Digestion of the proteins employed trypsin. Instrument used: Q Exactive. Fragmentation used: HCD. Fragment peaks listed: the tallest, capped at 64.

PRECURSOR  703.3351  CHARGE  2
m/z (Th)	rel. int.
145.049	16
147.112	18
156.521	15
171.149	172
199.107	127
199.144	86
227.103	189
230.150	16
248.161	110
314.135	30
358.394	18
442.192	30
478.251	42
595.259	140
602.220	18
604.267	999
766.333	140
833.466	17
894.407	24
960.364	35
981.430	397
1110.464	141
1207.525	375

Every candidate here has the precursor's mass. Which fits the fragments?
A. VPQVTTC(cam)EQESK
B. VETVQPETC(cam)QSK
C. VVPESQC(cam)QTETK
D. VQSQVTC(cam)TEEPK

Select C (VVPESQC(cam)QTETK).

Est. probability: 0.99
Peak annotations:
147.11: y1
248.16: y2
478.25: y4
766.33: y6
894.41: y7
981.43: y8
1110.46: y9
1207.53: y10
604.27: y10^2
199.14: b2
230.15: y2-H2O
595.26: y10-H2O^2
171.15: a2
199.11: int. PE-CO
227.10: int. PE
314.14: int. PES
442.19: int. PESQ
602.22: int. PESQC(cam)